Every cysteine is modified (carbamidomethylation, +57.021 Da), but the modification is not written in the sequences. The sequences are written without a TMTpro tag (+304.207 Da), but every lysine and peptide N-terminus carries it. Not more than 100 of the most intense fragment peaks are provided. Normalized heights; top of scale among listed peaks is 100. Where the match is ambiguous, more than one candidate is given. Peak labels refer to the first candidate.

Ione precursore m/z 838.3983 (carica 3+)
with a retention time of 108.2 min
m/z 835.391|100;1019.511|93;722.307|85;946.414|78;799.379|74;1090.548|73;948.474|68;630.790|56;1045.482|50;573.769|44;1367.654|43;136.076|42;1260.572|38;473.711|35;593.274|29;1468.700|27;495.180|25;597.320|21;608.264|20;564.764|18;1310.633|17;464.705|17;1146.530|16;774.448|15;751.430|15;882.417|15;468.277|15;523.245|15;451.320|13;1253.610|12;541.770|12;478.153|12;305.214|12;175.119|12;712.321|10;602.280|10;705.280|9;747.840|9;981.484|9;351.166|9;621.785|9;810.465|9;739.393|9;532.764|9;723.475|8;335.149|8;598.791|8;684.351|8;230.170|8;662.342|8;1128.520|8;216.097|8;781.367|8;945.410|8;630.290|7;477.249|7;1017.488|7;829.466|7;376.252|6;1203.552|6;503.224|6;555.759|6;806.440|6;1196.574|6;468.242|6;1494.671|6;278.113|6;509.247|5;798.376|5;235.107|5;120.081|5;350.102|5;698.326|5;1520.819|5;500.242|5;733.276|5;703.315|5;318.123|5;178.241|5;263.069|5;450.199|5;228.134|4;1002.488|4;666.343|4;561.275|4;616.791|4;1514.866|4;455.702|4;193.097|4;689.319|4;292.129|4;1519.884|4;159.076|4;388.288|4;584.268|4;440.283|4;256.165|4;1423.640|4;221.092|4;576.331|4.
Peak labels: y1 +R at 175.119; y2 +C at 335.149; y3 +C at 495.180; y4 +L at 608.264; y5 +N at 722.307; y6 +I at 835.391; y7 +L at 948.474; y8 +A at 1019.511; y9 +A at 1090.548; y10 +Y at 1253.610; y11 +G at 1310.633; y12 +G at 1367.654; y13 +T at 1468.700; b1 +Y at 468.277; b2 +E at 597.320; b3 +S at 684.351; b4 +D at 799.379; b5 +M(ox) at 946.414; b6 +V at 1045.482; b7 +T at 1146.530; b8 +G at 1203.552; b9 +G at 1260.572; b10 +Y at 1423.640; b11 +A at 1494.671; y2-NH3 at 318.123; y3-NH3 at 478.153; y5-NH3 at 705.280; y8-NH3 at 1002.488; b3-H2O at 666.343; b4-H2O at 781.367; b5-CH4SO at 882.417; b6-CH4SO at 981.484; b7-H2O at 1128.520; b9-CH4SO at 1196.574; a1 at 440.283; a6 at 1017.488; internal-TG at 159.076; internal-GY-CO at 193.097; internal-TGG at 216.097; internal-GY at 221.092; internal-IN at 228.134; internal-YA at 235.107; internal-AAL at 256.165; internal-DM(ox) at 263.069; internal-GGY at 278.113; internal-GYA at 292.129; internal-SDM(ox) at 350.102; imm(Y) at 136.076; whole tag at 305.214
Peptide candidates: {"YESDM(ox)VTGGYAALINLCCR": "99%"}
Mods: oxidation on M5; Elemental formula: C100[13C]7H170N26[15N]2O35S3; Calculated monoisotopic mass: 2512.1721 Da; Mass error: +0.4 ppm; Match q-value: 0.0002; Source protein: Leucine-rich PPR motif-containing protein, mitochondrial (LRPPRC, P42704); Taxon: Homo sapiens; Order not shown by the fragments: none

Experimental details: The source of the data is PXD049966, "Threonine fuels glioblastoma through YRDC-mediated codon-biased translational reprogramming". This sample is of Homo sapiens origin. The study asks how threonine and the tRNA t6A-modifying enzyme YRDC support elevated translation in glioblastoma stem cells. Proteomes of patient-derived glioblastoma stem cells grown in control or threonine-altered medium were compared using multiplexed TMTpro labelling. Digested with trypsin. Tandem mass spectra were obtained on Orbitrap Fusion Lumos by means of HCD fragmentation.